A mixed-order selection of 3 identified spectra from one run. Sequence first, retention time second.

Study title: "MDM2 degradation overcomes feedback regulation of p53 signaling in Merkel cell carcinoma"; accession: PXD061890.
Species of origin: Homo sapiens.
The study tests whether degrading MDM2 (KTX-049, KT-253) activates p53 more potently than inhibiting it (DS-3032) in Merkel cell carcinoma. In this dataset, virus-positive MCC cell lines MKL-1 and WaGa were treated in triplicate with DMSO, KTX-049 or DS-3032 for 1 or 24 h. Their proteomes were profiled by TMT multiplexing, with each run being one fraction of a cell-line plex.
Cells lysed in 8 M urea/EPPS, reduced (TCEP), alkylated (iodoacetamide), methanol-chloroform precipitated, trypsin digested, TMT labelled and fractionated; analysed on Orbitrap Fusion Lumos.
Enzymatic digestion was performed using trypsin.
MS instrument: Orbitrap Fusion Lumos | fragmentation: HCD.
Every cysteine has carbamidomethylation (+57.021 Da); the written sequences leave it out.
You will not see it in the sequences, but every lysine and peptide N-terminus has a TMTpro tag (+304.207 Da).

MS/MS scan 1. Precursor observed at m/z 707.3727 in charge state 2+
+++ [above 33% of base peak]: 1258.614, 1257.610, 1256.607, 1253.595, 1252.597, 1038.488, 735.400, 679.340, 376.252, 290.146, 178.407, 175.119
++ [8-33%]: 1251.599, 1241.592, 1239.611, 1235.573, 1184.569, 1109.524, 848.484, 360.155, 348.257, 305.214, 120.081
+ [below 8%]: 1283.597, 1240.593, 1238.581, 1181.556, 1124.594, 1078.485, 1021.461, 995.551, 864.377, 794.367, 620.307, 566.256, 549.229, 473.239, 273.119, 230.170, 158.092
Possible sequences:
#1 APFDLFEN[+0.9840]R, probability 0.99
Annotated peaks:
m/z 175.119: y1
m/z 290.146: y2
m/z 566.256: y4
m/z 679.340: y5
m/z 794.367: y6
m/z 1038.488: y8
m/z 376.252: b1
m/z 735.400: b4
m/z 848.484: b5
m/z 995.551: b6
m/z 1124.594: b7
m/z 1239.611: b8
m/z 158.092: y1-NH3
m/z 273.119: y2-NH3
m/z 549.229: y4-NH3
m/z 1021.461: y8-NH3
m/z 348.257: a1
m/z 360.155: internal-PFD
m/z 473.239: internal-PFDL
m/z 620.307: internal-PFDLF
m/z 120.081: immonium F
m/z 305.214: intact tag
Recorded at 59.0 min

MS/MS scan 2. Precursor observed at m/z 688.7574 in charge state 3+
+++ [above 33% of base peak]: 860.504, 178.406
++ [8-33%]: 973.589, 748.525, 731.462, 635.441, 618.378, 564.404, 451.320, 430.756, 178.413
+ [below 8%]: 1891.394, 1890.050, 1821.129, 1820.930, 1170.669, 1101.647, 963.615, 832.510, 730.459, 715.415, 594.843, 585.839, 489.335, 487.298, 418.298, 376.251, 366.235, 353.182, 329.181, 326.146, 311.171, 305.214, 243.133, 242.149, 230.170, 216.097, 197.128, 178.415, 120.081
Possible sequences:
#1 ALEIELQSQLALK, probability 0.99
Annotated peaks:
m/z 451.320: y1
m/z 564.404: y2
m/z 635.441: y3
m/z 748.525: y4
m/z 963.615: y6
m/z 376.251: b1
m/z 489.335: b2
m/z 618.378: b3
m/z 731.462: b4
m/z 860.504: b5
m/z 973.589: b6
m/z 1101.647: b7
m/z 1170.669: b8-H2O
m/z 832.510: a5
m/z 216.097: internal-QS
m/z 242.149: internal-LQ
m/z 243.133: internal-LE
m/z 311.171: internal-LQS-H2O
m/z 329.181: internal-LQS
m/z 305.214: intact tag
Recorded at 74.9 min

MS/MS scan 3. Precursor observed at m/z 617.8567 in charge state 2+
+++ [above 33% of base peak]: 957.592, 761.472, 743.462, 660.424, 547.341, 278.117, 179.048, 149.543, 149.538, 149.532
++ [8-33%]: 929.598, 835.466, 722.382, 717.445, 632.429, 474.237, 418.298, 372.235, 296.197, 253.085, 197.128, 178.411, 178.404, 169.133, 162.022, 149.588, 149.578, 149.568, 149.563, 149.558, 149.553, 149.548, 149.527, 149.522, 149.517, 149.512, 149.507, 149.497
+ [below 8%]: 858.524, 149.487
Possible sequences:
#1 LEITPVVC, probability 0.99
Annotated peaks:
m/z 179.048: y1
m/z 278.117: y2
m/z 474.237: y4
m/z 418.298: b1
m/z 547.341: b2
m/z 660.424: b3
m/z 761.472: b4
m/z 858.524: b5
m/z 957.592: b6
m/z 743.462: b4-H2O
m/z 632.429: a3
m/z 929.598: a6
m/z 169.133: internal-PV-CO
m/z 197.128: internal-PV
m/z 296.197: internal-PVV
Recorded at 53.1 min